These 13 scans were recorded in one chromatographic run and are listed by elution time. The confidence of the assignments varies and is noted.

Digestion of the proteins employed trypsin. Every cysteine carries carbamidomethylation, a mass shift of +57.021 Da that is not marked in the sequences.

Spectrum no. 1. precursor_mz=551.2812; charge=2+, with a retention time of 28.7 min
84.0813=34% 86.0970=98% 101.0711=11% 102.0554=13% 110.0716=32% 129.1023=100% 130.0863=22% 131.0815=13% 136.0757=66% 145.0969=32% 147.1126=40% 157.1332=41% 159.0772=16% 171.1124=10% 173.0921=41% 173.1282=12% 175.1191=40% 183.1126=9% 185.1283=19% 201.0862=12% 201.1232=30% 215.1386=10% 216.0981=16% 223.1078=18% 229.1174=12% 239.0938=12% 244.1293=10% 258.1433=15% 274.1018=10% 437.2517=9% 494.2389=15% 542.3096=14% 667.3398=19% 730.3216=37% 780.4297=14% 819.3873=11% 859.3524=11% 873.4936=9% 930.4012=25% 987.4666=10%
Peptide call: IGSLSEHMAR via the M+1 peak
Chance of being right: 98%
Alternatives: none close
Molecular formula: C45H77N15O15S; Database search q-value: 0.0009; Stretches of unproven order: S5-A9
Explained peaks: immonium L/I (86.10), immonium E (102.06), immonium H (110.07), b2 (171.11), y1 (175.12), b3 (258.14), y9++ (494.24), y6 (730.32), y9 (987.47)

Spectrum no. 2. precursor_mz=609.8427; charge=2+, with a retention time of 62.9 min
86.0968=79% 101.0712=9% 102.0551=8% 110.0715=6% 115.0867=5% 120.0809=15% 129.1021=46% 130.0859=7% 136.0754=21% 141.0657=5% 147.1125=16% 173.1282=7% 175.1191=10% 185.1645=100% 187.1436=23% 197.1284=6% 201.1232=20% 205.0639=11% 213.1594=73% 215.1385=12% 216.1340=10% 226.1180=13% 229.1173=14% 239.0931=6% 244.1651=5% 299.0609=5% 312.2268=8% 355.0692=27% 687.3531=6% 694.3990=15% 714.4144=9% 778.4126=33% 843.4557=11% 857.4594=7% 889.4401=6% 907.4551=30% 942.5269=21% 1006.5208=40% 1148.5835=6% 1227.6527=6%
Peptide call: VIVEGINM(+15.99)VTK
Chance of being right: 85%
Alternatives: none close
Molecular formula: C53H95N13O17S; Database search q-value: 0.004; Stretches of unproven order: V1-I2, G5-T10
Explained peaks: immonium L/I (86.10), immonium E (102.06), y1-H2O (129.10), y1-NH3 (130.09), y1 (147.11), VT-CO internal (173.13), a2 (185.16), VT internal (201.12), b2 (213.16), VE internal (229.12), b3 (312.23), y7-CH4SO (714.41), y7 (778.41), y8-CH4SO (843.46), y8-H2O (889.44), y8 (907.46), y9-CH4SO (942.53), y9 (1006.52)

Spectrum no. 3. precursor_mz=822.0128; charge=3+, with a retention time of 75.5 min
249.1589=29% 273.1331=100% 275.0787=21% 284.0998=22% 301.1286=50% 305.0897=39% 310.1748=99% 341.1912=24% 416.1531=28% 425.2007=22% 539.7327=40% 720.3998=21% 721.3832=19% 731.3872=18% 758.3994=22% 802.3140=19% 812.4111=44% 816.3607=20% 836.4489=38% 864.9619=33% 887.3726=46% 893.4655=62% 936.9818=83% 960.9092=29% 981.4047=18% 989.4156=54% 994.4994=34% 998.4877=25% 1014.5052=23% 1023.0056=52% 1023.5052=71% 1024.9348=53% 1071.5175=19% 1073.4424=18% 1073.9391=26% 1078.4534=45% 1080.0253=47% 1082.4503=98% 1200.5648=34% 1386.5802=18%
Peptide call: not identified

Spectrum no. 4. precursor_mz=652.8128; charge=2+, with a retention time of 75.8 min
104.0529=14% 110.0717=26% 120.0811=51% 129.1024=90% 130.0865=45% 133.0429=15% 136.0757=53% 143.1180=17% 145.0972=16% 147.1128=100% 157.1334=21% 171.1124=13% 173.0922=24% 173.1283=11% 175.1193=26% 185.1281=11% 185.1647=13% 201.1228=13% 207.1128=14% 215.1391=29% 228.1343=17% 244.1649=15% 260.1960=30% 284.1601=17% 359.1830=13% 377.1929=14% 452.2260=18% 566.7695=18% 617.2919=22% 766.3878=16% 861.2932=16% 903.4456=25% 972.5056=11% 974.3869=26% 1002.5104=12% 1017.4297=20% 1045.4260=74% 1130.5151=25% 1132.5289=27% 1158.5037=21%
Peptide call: ATCEETFLAIK, carrying a sodium ion in place of a proton (+21.982 Da) at an undetermined site
Chance of being right: 90%
Alternatives: none close
Source protein: Carboxypeptidase B (CPB1, P15086)
Explained peaks: immonium F (120.08), y1-H2O (129.10), y1-NH3 (130.09), immonium C(cam) (133.04), a2 (145.10), y1 (147.11), LA-CO internal (157.13), b2 (173.09), LA internal (185.13), y2 (260.20), y9++ (566.77), y10++ (617.29), b7 (861.29), y8 (972.51), b8 (974.39), a9 (1017.43), b9 (1045.43), a10 (1130.52), y9 (1132.53), b10 (1158.50)

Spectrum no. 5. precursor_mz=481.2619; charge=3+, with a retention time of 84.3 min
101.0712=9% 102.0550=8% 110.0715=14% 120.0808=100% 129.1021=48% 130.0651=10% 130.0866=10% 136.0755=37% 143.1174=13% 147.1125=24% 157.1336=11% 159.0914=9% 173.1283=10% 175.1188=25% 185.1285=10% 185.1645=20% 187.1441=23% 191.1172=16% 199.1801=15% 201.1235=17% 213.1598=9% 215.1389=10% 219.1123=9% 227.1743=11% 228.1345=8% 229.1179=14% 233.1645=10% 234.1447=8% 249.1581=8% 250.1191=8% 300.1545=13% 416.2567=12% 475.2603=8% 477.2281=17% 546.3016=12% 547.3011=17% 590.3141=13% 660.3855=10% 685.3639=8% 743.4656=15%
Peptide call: AKILYDFLDQSK via the M+1 peak
Chance of being right: 80%
Alternatives: none close
Explained peaks: immonium Q (101.07), immonium F (120.08), y1-H2O (129.10), y1-NH3 (130.09), immonium Y (136.08), y1 (147.11), y2 (234.14), y4 (477.23), y5 (590.31), y11++ (685.36)

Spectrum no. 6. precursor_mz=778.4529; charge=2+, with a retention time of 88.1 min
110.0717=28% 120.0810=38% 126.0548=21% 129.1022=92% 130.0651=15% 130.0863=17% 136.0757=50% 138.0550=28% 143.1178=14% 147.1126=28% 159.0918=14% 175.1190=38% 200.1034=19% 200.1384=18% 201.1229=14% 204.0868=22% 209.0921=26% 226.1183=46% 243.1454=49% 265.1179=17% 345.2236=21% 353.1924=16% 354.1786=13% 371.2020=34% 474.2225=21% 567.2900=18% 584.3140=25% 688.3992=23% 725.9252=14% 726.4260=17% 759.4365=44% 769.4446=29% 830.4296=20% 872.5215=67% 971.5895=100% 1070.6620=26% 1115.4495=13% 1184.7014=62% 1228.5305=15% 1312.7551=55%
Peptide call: NKQNVVLATIEGLR via the M+1 peak
Chance of being right: 99%
Alternatives: none close
Molecular formula: C67H119N21O21; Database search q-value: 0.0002; Stretches of unproven order: N1-K2, T9-E11, G12-L13
Explained peaks: y1 (175.12), b2-NH3 (226.12), b2 (243.15), y3 (345.22), b3-H2O (353.19), b3-NH3 (354.18), b3 (371.20), b5-NH3 (567.29), b5 (584.31), y6 (688.40), y7 (759.44), p-NH3++ (769.44), y8 (872.52), y9 (971.59), y10 (1070.66), y11 (1184.70), y12 (1312.76)

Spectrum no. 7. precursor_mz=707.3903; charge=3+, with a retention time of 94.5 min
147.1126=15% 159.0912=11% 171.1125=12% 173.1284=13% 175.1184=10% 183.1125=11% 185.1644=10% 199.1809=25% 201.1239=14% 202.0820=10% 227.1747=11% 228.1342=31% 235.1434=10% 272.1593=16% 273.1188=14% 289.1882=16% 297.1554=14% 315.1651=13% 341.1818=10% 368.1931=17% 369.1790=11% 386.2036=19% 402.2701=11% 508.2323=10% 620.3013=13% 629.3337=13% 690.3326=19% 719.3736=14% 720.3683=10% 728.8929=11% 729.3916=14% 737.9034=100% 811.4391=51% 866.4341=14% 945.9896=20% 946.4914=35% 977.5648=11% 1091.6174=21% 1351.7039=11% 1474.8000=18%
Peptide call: LNSAVFPGLQ(+0.98)GGPLEHVIAAK via the M+1 peak
Chance of being right: 75%
Alternatives: LNSAVFPGLQGGPLEHVIAAK via the M+2 peak (15%)
The extra dalton could be deamidation or an isotope peak.
Explained peaks (best match): y1 (147.11), y2-NH3 (201.12), b2 (228.13), y3-NH3 (272.16), NSA internal (273.12), y3 (289.19), b3-H2O (297.16), b3 (315.17), b4-H2O (368.19), b4-NH3 (369.18), b4 (386.20), y4 (402.27), b7 (729.39), y9 (977.56), y11 (1091.62)

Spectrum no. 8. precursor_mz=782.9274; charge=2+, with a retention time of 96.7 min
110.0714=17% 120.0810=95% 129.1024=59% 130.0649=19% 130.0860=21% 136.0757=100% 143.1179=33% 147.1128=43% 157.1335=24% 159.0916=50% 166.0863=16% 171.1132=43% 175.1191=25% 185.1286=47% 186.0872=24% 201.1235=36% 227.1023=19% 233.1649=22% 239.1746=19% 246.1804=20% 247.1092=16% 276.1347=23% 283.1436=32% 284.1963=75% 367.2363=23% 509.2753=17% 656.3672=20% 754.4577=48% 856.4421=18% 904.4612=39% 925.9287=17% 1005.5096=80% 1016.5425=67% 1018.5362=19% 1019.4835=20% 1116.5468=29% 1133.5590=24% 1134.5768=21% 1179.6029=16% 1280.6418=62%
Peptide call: GLIFQTTDEEALVK via the M+1 peak
Chance of being right: 90%
Alternatives: none close
Molecular formula: C70H114N16O24; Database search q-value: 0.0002; Stretches of unproven order: G1-L2, T7-L12
Explained peaks: immonium F (120.08), y1-H2O (129.10), y1-NH3 (130.09), a2 (143.12), y1 (147.11), AL-CO internal (157.13), b2 (171.11), AL internal (185.13), y2 (246.18), FQ internal (276.13), b3 (284.20), y8 (904.46), y9 (1005.51), y10-NH3 (1116.55), y10 (1133.56), y11 (1280.64)

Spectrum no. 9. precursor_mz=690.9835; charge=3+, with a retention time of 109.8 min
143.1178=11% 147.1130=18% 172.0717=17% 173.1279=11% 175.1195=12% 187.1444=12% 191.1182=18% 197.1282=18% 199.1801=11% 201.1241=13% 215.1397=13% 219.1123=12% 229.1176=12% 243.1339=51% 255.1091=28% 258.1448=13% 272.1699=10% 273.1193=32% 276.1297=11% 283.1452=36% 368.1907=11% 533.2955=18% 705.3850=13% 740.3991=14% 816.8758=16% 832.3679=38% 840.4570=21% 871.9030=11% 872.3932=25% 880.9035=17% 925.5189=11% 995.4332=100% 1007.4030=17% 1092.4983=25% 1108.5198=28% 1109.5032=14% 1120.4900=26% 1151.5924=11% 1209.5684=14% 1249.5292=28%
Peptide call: FYQAEMEELDFISAVEK and a sodium ion in place of a proton (+21.982 Da), position not fixed by the fragments
Chance of being right: 40%
Alternatives: none close
Explained peaks: y1 (147.11), y2-H2O (258.14), a2 (283.15), y5 (533.30), y14++ (816.88), y15-H2O++ (871.90), y15-NH3++ (872.39), y15++ (880.90)

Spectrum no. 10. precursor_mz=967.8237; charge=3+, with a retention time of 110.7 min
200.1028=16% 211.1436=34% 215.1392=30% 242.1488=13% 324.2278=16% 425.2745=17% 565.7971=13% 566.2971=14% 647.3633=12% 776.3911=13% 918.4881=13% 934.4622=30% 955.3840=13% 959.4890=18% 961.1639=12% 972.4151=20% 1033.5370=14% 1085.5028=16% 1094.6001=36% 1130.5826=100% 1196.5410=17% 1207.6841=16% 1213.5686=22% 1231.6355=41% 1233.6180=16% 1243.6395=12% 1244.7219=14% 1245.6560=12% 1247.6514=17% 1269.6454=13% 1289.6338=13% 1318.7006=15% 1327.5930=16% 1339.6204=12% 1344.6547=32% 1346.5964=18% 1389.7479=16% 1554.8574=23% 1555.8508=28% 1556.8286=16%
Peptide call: GAALGQNDNMLQMPIITPVSAETWNVK via the M+3 peak
Chance of being right: 90%
Alternatives: none close
Molecular formula: C126H204N34O40S2; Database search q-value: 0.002; Stretches of unproven order: G1-A3, L4-M10, P14-I16, S20-A21, E22-K27
Explained peaks: b3 (200.10), PI internal (211.14), IT internal (215.14), LQ internal (242.15), PII internal (324.23), PIIT internal (425.27), y10++ (565.80), y10++ M+1 (566.30), y6 (776.39), y8 (934.46), b10-NH3 (955.38), b10 (972.42), y9 (1033.54), b11 (1085.50), y10 (1130.58), b12-NH3 (1196.54), b12 (1213.57), y11 (1231.64), b13-NH3 (1327.59), y14 (1554.86), y14 M+1 (1555.85)

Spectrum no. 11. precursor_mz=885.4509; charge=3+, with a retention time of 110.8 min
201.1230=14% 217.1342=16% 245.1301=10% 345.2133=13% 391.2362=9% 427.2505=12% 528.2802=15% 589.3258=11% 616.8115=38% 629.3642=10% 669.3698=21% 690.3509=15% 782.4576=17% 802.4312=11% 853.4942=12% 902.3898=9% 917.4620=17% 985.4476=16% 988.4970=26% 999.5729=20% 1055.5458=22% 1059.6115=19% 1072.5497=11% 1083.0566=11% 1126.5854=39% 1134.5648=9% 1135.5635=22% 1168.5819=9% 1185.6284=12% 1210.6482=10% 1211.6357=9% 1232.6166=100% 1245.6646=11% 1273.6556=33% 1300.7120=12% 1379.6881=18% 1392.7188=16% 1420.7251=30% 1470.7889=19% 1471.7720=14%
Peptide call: GRLDGAVLASDAFFPFADNVEEIAK via the M+2 peak
Chance of being right: 99%
Alternatives: none close
Molecular formula: C120H182N30O38; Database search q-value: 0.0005; Stretches of unproven order: G1-V7, S10-D11, N19-V20, E21-K25
Explained peaks: y2-NH3 (201.12), FP-CO internal (217.13), FP internal (245.13), b9++ (427.25), b11++ (528.28), y5 (589.33), y11++ (616.81), b7 (669.37), y12++ (690.35), b8 (782.46), y7 (802.43), b9 (853.49), y8 (917.46), y9 (988.50), b11 (1055.55), b12 (1126.59), y10 (1135.56), y11 (1232.62), a13 (1245.66), b13 (1273.66), y12 (1379.69), b14 (1420.73)

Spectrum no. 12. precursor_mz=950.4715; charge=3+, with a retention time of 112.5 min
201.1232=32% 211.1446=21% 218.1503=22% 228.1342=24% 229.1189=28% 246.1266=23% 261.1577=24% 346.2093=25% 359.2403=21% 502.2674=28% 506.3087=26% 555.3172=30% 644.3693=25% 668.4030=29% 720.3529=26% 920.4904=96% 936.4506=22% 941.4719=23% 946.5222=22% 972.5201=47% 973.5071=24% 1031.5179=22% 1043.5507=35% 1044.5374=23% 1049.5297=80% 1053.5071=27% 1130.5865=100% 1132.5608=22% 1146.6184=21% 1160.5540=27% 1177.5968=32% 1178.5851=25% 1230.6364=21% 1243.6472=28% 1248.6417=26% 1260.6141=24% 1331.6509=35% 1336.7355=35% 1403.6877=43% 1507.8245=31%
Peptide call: AVPIYQTTSYVFDDAQEGEDLFALR via the M+1 peak
Chance of being right: 90%
Alternatives: none close
Molecular formula: C129H190N30O43; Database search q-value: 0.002; Stretches of unproven order: A1-D14, G18-L21, A23-R25
Explained peaks: y3 (359.24), PIYQ internal (502.27), y4 (506.31), y8 (920.49), y9-H2O (1031.52), y9 (1049.53), y10-NH3 (1160.55), y10 (1177.60), y11-H2O (1230.64), y11 (1248.64)

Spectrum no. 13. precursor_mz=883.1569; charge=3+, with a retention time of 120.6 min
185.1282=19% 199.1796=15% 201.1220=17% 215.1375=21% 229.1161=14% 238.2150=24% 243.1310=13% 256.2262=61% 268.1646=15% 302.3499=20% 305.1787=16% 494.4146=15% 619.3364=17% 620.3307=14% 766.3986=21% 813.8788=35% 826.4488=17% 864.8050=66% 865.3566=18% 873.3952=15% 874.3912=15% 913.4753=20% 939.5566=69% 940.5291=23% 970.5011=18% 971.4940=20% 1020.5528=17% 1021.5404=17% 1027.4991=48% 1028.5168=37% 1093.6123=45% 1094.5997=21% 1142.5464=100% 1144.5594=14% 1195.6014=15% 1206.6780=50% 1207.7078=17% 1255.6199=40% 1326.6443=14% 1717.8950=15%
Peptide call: IIGLSLENVPGLLAIDGGFFSNLTGK via the M+2 peak
Chance of being right: 55%
Alternatives: IIGLSLEN(+0.98)VPGLLAIDGGFFSNLTGK via the M+1 peak (35%)
The extra dalton could be deamidation or an isotope peak.
Explained peaks (best match): a2 (199.18), y4-NH3++ (201.12), PGL internal (268.16), y3 (305.18), y6 (619.34), y7 (766.40), y8 (913.48), b9 (939.56), y9 (970.50), y10 (1027.50), b11 (1093.61), y11 (1142.55), b12 (1206.68), y12 (1255.62), y13 (1326.64)